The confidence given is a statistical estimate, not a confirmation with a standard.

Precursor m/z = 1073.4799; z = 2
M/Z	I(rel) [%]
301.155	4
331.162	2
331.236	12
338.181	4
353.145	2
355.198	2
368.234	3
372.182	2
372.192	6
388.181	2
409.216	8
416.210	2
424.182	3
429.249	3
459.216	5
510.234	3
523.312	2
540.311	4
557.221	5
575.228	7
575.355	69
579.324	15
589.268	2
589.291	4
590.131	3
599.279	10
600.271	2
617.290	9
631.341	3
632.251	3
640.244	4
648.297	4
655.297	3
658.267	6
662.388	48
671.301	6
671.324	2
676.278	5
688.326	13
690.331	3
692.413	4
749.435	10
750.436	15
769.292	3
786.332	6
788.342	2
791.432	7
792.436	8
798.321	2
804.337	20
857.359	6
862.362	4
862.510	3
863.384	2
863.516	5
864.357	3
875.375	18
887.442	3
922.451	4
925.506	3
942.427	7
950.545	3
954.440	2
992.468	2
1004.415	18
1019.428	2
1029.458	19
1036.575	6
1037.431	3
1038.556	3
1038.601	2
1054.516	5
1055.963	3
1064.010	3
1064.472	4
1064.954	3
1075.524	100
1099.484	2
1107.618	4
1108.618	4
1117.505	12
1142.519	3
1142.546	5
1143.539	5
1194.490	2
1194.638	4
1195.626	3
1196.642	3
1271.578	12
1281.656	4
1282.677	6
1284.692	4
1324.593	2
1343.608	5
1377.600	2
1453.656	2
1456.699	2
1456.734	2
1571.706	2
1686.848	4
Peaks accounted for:
mz,ion
331.236,y3 +LAK
575.355,y5 +PF
662.388,y6 +S
791.432,y7 +E
942.427,y8 +C(triox)
1029.458,y9 +S
1142.546,y10 +I
1271.578,y11 +E
1571.706,y14 +TQA
575.228,b6
676.278,b7 +T
804.337,b8 +Q
875.375,b9 +A
1004.415,b10 +E
1117.505,b11 +I
1324.593,y12-H2O
1453.656,y13-NH3
557.221,b6-H2O
658.267,b7-H2O
786.332,b8-H2O
857.359,b9-H2O
1099.484,b11-H2O
1064.472,precursor-H2O^2
1064.954,precursor-NH3^2
388.181,STQA internal
429.249,PFLA internal
What it could be:
#1 ATGEESTQAEISC(triox)ESPFLAK | 90%
Modified residues: trioxidation on C13
Formula: C88H140N22O38S
Mass error: +1.5 ppm
Matched intensity: 43%
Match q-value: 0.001
Taxon: Homo sapiens
Precursor neutral mass: 2144.945 Da
Stretches of unproven order: A1-S6, P16-F17, L18-K20

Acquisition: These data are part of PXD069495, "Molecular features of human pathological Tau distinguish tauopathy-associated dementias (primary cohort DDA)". Organism(s): Homo sapiens. The sample: material: cerebral cortex; clinical group: chronic traumatic encephalopathy; extract: sarkosyl-insoluble fraction. Protease used: trypsin. Measured on timsTOF Pro.